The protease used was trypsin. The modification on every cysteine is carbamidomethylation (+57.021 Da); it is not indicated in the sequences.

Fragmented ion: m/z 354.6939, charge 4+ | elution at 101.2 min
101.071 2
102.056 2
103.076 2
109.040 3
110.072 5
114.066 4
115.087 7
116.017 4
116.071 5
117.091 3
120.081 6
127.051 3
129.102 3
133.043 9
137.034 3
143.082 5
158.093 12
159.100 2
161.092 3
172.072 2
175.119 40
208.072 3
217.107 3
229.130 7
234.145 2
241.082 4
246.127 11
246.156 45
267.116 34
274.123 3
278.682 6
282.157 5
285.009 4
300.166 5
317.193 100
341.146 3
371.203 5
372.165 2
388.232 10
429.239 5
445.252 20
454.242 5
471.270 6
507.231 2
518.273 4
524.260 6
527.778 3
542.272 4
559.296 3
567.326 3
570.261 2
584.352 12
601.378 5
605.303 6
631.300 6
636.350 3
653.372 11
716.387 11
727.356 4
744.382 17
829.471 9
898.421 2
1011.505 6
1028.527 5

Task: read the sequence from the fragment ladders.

The precursor sits at m/z 354.6939 with charge 4+, so the neutral mass is 1414.746 Da.

From a start of water plus a proton (19.018), the y ions read from the C-terminal end:
y1 175.119: +156.101 = R
y2 246.156: +71.037 = A
y3 317.193: +71.037 = A
y4 388.232: +71.039 = A
y5 445.252: +57.020 = G
y6 559.296: +114.044 = N
Delta (MH+ - last y): 856.46 = a gap that this step does not resolve

b series from the N-terminal end, starting value H+ (1.007):
b? 471.270: +470.263 = a gap that this step does not resolve
b? 584.352: +113.082 = L/I
b? 744.382: +160.030 = C(+57.02)
b? 1028.527: +284.145 = a gap that fits F + H, or Q + R (order open)

The complement of y 559.296 lies 113.08 from b 744.382: L/I

Putting the steps together: <gap 470.263>LCLNGAAAR. This is not a full sequence. I and L are not distinguished.

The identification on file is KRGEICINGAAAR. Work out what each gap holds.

- KRGE: calculated 470.260, observed 470.263
Peptide mass: 1414.746 Da (calculated).

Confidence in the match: secure, 99%
Annotated peaks: 102.056 -> immonium E | 115.087 -> AA-CO internal | 133.043 -> immonium C(cam) | 143.082 -> AA internal | 158.093 -> y1-NH3 | 159.100 -> y3 2+ | 172.072 -> NG internal | 175.119 -> y1 | 229.130 -> y2-NH3 | 246.127 -> IC-CO internal | 246.156 -> y2 | 274.123 -> IC internal | 300.166 -> y3-NH3 | 317.193 -> y3 | 371.203 -> y4-NH3 | 388.232 -> y4 | 429.239 -> b7 2+ | 445.252 -> y5 | 454.242 -> b4-NH3 | 471.270 -> b4 | 542.272 -> y6-NH3 | 559.296 -> y6 | 567.326 -> b5-NH3 | 584.352 -> b5 | 716.387 -> a6 | 727.356 -> b6-NH3 | 744.382 -> b6 | 1011.505 -> b9-NH3 | 1028.527 -> b9